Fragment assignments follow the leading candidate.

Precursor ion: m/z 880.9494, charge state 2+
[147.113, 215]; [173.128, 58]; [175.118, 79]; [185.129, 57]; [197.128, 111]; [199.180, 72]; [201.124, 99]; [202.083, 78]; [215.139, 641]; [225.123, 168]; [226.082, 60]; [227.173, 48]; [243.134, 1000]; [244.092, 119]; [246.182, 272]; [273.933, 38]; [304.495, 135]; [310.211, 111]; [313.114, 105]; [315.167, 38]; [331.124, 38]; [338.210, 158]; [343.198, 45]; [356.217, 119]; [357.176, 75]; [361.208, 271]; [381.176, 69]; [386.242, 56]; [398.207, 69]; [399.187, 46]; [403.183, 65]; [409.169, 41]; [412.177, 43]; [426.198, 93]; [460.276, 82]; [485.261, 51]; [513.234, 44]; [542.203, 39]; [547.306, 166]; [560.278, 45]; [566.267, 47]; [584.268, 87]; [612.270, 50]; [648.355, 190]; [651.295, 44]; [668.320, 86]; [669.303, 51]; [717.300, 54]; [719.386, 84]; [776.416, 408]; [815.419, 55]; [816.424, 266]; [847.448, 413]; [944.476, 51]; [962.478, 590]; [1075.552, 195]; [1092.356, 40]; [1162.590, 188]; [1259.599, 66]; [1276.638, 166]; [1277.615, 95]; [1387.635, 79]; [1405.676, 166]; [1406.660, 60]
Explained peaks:
147.11 → y1 +K
246.18 → y2 +V
361.21 → y3 +D
460.28 → y4 +V
547.31 → y5 +S
648.36 → y6 +T
719.39 → y7 +A
776.42 → y8 +G
847.45 → y9 +A
962.48 → y10 +D
1075.55 → y11 +L
1162.59 → y12 +S
1276.64 → y13 +N
1405.68 → y14 +E
816.42 → y16++ +LI
243.13 → b2 +EL
356.22 → b3 +I
485.26 → b4 +E
343.20 → y3-H2O
944.48 → y10-H2O
1259.60 → y13-NH3
225.12 → b2-H2O
338.21 → b3-H2O
668.32 → b6-H2O
669.30 → b6-NH3
215.14 → a2
173.13 → int SL-CO
199.18 → int LI-CO
201.12 → int SL
202.08 → int NS
226.08 → int EN-H2O
227.17 → int LI
244.09 → int EN
313.11 → int ENS-H2O
315.17 → int NSL
331.12 → int ENS
357.18 → int IEN
403.18 → int TSVD
Assignment: ELIENSLDAGATSVDVK
ID confidence: high, 99%
PTMs: none; Elemental formula: C74H125N19O30; Calculated monoisotopic mass: 1759.8840 Da; Explained intensity: 81%; Bonds covered: 16 of 16; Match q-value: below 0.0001; From protein: PMS1 protein homolog 1 (PMS1, P54277); Observed mass: 1759.884 Da

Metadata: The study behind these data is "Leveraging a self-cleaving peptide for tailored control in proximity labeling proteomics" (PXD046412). Organism of origin: Homo sapiens. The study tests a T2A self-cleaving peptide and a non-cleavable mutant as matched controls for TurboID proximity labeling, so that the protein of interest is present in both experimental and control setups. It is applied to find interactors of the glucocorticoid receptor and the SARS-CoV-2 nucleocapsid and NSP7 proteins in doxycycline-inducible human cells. The protease used was trypsin. The mass spectrometer used for acquisition was Q Exactive HF. These are deconvoluted peaks, so an ion of higher charge, the precursor included, can appear at its 1+ m/z.